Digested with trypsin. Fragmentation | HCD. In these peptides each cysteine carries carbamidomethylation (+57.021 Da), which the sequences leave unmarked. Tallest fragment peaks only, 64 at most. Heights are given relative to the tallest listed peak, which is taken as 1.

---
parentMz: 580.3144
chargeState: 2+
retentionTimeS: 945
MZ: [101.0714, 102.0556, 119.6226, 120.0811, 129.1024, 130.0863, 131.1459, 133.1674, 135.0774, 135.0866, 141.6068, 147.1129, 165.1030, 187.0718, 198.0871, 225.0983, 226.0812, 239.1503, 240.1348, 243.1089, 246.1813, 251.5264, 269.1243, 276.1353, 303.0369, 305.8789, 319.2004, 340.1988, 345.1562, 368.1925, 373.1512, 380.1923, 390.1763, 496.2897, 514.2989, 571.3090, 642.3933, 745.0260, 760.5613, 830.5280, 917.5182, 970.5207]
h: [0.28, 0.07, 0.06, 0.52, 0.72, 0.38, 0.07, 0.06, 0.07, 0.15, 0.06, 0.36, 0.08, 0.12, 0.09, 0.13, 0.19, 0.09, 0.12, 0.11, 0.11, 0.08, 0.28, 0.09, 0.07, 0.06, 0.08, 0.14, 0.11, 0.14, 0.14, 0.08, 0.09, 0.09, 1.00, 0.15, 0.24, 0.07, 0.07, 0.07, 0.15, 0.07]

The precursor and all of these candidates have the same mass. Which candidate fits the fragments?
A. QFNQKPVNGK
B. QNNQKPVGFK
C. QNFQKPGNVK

Answer: C
b and y ions matched to peaks: 5 for A, 3 for B and 7 for C.

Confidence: high, 99%
Peaks accounted for: {"a1": 101.0714, "imm(F)": 120.0811, "y1-18": 129.1024, "y1-17": 130.0863, "y1": 147.1129, "b2-18": 225.0983, "b2-17": 226.0812, "b2": 243.1089, "y2": 246.1813, "internal PGN": 269.1243, "internal FQ": 276.1353, "internal PGNV": 368.1925, "b3-17": 373.1512, "b3": 390.1763, "y5": 514.2989, "parent-18^2": 571.3090, "y6": 642.3933, "y8": 917.5182}